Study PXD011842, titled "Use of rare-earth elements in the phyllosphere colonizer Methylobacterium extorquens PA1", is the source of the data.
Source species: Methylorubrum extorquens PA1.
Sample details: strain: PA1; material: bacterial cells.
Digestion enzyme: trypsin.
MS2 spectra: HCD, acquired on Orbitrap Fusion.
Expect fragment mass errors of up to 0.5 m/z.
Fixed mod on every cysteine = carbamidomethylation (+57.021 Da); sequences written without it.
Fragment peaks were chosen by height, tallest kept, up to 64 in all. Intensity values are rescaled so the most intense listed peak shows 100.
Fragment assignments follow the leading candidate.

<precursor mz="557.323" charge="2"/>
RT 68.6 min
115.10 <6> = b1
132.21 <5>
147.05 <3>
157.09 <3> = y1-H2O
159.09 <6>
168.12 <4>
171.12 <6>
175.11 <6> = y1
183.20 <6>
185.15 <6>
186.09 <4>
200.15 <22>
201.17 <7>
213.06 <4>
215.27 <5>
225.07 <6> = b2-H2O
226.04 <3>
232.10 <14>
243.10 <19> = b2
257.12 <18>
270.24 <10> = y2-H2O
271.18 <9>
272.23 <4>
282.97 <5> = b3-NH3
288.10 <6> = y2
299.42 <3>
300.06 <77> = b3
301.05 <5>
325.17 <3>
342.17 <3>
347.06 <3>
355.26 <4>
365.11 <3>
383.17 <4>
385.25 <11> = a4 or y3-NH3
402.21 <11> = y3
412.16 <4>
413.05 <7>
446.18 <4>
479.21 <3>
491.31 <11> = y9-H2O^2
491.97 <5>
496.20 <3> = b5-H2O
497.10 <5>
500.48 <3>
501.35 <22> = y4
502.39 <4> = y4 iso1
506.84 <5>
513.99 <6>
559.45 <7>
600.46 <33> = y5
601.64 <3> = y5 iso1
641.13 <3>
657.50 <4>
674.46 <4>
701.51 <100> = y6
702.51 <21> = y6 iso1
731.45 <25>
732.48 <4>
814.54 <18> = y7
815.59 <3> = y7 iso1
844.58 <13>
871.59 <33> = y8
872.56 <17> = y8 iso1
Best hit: (carb)-AQGITVVNIR, probable
Chemical formula: C47H84N16O15
Monoisotopic mass: 1112.6302 Da
Cleavages seen: 9 of 9